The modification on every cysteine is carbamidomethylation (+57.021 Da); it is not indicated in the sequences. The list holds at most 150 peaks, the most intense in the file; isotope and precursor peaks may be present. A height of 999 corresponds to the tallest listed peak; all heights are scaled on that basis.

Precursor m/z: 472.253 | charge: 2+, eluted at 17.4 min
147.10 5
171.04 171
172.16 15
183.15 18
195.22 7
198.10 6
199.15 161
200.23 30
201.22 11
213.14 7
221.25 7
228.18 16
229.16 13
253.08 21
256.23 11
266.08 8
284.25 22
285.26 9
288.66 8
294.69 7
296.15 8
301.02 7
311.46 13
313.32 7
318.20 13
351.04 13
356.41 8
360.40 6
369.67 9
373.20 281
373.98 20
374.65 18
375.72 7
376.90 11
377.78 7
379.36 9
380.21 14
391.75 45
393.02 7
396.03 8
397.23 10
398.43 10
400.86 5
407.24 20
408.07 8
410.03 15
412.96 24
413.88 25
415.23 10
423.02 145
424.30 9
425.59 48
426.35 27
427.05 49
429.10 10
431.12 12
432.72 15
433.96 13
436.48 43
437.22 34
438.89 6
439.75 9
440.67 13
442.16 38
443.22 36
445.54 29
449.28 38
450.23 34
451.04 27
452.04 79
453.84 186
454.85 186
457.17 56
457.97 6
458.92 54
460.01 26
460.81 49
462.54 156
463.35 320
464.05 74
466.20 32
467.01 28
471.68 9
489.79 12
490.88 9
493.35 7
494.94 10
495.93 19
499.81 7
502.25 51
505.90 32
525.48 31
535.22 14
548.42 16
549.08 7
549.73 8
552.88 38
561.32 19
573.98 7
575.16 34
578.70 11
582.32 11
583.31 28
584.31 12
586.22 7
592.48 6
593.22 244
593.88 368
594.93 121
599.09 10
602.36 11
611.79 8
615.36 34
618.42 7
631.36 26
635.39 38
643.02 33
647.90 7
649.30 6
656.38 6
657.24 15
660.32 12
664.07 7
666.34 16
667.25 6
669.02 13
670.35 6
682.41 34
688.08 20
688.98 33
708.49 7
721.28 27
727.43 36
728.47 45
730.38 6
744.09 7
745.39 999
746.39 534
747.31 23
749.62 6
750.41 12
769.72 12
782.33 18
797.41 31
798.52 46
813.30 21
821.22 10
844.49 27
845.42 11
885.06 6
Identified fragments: 171.04 a2 | 199.15 b2 | 284.25 y2 | 373.20 y7++ | 423.02 y8++ | 442.16 b5 | 463.35 precursor-H2O++ | 502.25 y4 | 631.36 y5 | 727.43 y7-H2O | 745.39 y7 | 746.39 y7 isotope | 797.41 b8 | 844.49 y8 | 845.42 y8 isotope
Proposed peptide: VVGGEAFHK
Confidence: 0.99
Competing matches: -
Monoisotopic mass: 942.4923 Da
Intensity explained: 44%
Stretches of unproven order: A6-F7

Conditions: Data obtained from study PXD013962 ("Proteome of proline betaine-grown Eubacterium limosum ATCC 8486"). Taxon: Eubacterium limosum. Sample details: strain: ATCC 8486; material: cells; medium: defined medium with 50 mM proline betaine; treatment: growth substrate proline betaine. The digest was prepared with trypsin. The instrument was Orbitrap Fusion. Fragment masses are of low resolution, good to about 0.5 m/z.